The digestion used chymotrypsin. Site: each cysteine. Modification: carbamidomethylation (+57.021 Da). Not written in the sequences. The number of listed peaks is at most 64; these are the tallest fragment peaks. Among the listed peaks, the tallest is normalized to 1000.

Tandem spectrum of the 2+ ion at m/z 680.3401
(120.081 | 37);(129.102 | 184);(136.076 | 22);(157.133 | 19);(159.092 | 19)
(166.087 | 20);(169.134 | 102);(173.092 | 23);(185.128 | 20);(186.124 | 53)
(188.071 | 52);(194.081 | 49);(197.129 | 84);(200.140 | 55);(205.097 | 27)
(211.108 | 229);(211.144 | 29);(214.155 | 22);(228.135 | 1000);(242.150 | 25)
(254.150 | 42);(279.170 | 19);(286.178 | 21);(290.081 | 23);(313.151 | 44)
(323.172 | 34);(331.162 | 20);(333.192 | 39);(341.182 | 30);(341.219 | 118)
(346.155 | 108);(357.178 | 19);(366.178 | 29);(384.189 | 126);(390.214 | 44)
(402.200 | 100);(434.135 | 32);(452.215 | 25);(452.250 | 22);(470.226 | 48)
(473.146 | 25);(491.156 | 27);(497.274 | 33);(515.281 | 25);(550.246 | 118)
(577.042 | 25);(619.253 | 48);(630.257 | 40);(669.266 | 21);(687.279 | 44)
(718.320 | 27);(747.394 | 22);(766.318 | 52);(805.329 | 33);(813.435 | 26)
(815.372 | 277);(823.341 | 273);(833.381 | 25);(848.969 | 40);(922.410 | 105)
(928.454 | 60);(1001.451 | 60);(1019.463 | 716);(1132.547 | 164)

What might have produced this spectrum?
VQLPVGSECGKW - 99%

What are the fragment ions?
m/z 205.097: y(1)
m/z 333.192: y(2)
m/z 390.214: y(3)
m/z 550.246: y(4)
m/z 766.318: y(6)
m/z 823.341: y(7)
m/z 922.410: y(8)
m/z 1019.463: y(9)
m/z 1132.547: y(10)
m/z 228.135: b(2)
m/z 341.219: b(3)
m/z 805.329: y(7)-18
m/z 1001.451: y(9)-18
m/z 211.108: b(2)-17
m/z 200.140: a(2)
m/z 169.134: internal-PV-28
m/z 186.124: internal-GK
m/z 197.129: internal-PV
m/z 211.144: internal-LP
m/z 214.155: internal-QL-28
m/z 242.150: internal-QL
m/z 254.150: internal-PVG
m/z 290.081: internal-EC
m/z 341.182: internal-PVGS
m/z 346.155: internal-CGK
m/z 434.135: internal-GSEC
m/z 470.226: internal-PVGSE
m/z 630.257: internal-PVGSEC
m/z 159.092: imm W